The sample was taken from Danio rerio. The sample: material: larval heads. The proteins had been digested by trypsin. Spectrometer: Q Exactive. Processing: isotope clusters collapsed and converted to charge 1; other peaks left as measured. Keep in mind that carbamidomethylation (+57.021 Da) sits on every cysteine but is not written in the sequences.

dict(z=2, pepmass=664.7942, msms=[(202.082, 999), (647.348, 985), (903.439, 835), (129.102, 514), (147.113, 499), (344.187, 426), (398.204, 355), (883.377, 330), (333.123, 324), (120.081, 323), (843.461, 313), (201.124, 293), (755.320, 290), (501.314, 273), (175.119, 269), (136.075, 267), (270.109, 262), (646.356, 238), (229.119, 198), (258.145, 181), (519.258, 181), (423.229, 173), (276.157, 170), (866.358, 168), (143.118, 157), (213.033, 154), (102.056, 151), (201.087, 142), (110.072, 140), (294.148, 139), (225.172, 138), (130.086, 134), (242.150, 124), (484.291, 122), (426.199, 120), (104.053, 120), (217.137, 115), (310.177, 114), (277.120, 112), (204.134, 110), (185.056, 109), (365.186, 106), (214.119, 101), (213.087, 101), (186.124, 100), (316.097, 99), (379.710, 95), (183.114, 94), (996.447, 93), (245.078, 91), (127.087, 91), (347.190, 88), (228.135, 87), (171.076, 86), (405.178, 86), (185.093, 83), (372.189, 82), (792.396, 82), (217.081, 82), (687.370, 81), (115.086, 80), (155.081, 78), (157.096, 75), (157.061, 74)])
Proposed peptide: SNMIQSDNEYK
Confidence in the match: 99%
Mods: none
Elemental formula: C54H85N15O22S
Mass error: +1.8 ppm
Cleavages seen: 6 of 10
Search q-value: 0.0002
Source protein: Nebulin isoform X1 (neb, A0AC58GGB3)
Residues: 667-677
Taxon: Danio rerio
Measured neutral mass: 1327.574 Da
Assignments:
b2 202.082
y1-H2O 129.102
y1 147.113
y7 883.377
b3 333.123
y6 755.320
imm. Y 136.075
y7-NH3 866.358
imm. E 102.056
y1-NH3 130.086
imm. M 104.053
y2 310.177
b2-NH3 185.056
b3-NH3 316.097